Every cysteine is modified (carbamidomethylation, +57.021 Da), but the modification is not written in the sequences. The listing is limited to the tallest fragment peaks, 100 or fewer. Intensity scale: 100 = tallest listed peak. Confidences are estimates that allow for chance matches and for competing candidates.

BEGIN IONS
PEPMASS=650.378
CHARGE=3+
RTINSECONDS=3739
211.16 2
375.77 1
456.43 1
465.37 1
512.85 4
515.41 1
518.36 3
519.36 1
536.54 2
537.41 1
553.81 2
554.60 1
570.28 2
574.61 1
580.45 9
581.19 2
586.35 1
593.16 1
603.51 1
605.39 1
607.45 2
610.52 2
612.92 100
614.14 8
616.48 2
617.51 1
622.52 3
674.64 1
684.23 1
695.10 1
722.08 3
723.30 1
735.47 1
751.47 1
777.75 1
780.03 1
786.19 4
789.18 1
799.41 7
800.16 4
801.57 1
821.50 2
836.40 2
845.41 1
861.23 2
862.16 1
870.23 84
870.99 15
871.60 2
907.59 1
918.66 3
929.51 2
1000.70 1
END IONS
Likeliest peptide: IPPAQLSEAIQAVLTNRK
Certainty: near certain
Theoretical neutral mass: 1948.1106 Da
Matched intensity: 69%
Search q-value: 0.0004
Matched peaks: 512.85 -> y9-H2O^2, 518.36 -> y4, 580.45 -> y16^3, 612.92 -> y17^3, 722.08 -> y13^2, 786.19 -> y14^2, 870.23 -> y16^2, 918.66 -> y17^2

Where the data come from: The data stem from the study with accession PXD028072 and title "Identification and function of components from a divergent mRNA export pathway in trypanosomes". Derived from Trypanosoma cruzi Dm28c. Sample conditions: strain: Dm28c; genotype: wild type. The peptides come from proteins digested with trypsin. Data acquired on LTQ Orbitrap XL ETD. Fragment masses are of low resolution, good to about 0.5 m/z.